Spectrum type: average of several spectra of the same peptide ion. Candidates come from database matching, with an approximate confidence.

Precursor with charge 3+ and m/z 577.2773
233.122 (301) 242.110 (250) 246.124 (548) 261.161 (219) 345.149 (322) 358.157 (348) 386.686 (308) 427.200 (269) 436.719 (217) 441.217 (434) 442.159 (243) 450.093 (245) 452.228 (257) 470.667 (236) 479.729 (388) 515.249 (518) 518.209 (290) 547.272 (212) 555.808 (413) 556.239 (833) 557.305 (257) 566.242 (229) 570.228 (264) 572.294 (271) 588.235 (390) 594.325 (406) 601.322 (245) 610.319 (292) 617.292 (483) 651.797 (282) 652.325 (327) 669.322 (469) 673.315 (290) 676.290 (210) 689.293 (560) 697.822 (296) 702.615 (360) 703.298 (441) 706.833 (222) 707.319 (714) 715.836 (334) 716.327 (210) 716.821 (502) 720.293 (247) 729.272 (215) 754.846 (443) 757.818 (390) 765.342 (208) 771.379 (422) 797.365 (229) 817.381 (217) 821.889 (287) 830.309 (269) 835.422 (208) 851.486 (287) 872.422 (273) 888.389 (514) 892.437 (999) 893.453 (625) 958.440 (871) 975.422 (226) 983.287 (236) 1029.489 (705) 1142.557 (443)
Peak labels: [(441.217, "y_3+"), (556.239, "y_4+"), (669.322, "y_5+"), (958.440, "y_8+"), (479.729, "y_8++"), (1029.489, "y_9+"), (515.249, "y_9++"), (1142.557, "y_10+"), (651.797, "y_11++"), (715.836, "y_12++"), (588.235, "b_5+"), (427.200, "y_7-H2O++"), (706.833, "y_12-H2O++"), (707.319, "y_12-NH3++"), (570.228, "b_5-H2O+"), (345.149, "int C(+57.02)IA"), (358.157, "int LDE"), (716.327, "y_12++ iso1")]
Best candidate: GELQC(+57.02)IASTTLDEHR
Estimated confidence: confident
Elemental formula: C70H116N22O27S
Bonds covered: 8 of 14
Order taken from the database: G1-L3, S8-T10, E13-R15

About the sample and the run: The origin of the sample is Zea mays. Note that fragmentation was by CID.